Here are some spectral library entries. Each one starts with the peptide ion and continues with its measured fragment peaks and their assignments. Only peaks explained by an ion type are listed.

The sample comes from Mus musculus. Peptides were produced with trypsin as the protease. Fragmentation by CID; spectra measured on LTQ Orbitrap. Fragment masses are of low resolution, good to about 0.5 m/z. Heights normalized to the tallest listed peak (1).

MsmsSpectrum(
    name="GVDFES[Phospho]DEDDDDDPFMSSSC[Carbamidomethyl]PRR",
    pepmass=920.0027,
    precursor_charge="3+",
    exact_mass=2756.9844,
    mz=[425.3, 490.8, 612.9, 670.5, 785.4, 830.1, 835.5, 843.0, 887.6, 900.4, 1022.5, 1057.0, 1105.9, 1121.7, 1195.3, 1243.9, 1252.8, 1301.8],
    h=[0.212, 0.107, 0.491, 0.095, 0.076, 0.107, 0.351, 0.153, 1.000, 0.143, 0.064, 0.182, 0.093, 0.104, 0.068, 0.172, 0.091, 0.152],
    assignment=["y7++", "y8++", "y10++", "y11++", "y13++", "b7", "y21-H3PO4+++", "y14++", "prec-H3PO4+++", "y15++", "y17++", "y18-H3PO4++", "y18++", "y19-H3PO4++", "y20-H3PO4++", "y20++ or b22-H3PO4++", "y21-H3PO4++", "y21++"]
)
How sure: very high

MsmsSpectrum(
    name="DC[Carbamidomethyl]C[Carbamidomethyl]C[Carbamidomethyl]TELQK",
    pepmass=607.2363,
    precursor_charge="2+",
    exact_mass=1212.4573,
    mz=[275.2, 276.0, 436.2, 469.7, 517.3, 549.8, 598.1, 618.3, 778.4, 779.4, 826.2, 827.3, 921.2, 938.4, 1049.3, 1067.2, 1068.1],
    h=[0.130, 0.200, 0.188, 0.227, 0.208, 0.109, 0.385, 0.191, 0.383, 0.198, 0.199, 0.112, 0.148, 1.000, 0.187, 0.438, 0.139],
    assignment=["y2", "b2", "b3", "y7++", "y4", "y8++", "prec-H2O++", "y5", "y6", "y6 iso1", "b6", "b6 iso1", "b7-H2O", "y7", "b8-H2O", "b8", "b8 iso1"]
)
How sure: very high